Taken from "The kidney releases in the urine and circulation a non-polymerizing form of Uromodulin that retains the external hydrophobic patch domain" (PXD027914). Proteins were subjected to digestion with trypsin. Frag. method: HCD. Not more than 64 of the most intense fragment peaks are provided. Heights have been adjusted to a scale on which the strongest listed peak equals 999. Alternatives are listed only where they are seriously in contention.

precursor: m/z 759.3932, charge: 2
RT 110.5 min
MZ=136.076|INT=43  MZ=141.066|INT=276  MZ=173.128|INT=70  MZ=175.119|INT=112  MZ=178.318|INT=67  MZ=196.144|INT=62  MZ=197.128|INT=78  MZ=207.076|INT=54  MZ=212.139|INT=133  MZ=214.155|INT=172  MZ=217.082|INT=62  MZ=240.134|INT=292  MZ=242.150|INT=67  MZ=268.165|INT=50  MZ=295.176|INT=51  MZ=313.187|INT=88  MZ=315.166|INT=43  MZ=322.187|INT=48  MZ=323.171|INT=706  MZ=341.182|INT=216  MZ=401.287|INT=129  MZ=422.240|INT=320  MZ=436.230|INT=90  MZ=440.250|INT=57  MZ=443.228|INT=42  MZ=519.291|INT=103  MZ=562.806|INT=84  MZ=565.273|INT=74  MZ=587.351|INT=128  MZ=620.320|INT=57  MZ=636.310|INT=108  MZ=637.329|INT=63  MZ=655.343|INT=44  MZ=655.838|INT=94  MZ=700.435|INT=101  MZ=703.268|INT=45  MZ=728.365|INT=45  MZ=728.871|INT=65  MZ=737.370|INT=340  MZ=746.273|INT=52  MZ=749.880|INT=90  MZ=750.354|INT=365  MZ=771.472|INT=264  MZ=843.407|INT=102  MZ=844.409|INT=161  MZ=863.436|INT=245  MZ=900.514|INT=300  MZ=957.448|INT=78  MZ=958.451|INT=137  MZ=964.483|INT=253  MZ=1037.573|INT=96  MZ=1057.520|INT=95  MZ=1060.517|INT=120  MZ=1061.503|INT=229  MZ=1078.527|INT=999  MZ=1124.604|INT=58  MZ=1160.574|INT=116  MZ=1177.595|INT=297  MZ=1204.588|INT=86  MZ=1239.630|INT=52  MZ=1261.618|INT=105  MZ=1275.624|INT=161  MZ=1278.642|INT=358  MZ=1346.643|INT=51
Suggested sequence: [Carbamyl]-PVTVNTLNAENFR (80%)
Peak identities: 1078.53 y9; 323.17 b3-H2O; 750.35 y6; 1278.64 y11; 422.24 b4-H2O; 1177.60 y10; 240.13 b2; 141.07 b1; 964.48 y8; 863.44 y7; 1061.50 y9-NH3; 341.18 b3; 212.14 a2; 1060.52 y9-H2O; 1160.57 y10-NH3; 175.12 y1; 636.31 y5; 1261.62 y11-NH3; 436.23 y3; 313.19 a3; 565.27 y4; 637.33 b6-H2O; 440.25 b4; 322.19 y2; 655.34 b6; 315.17 internal TVN; 443.23 internal NTLN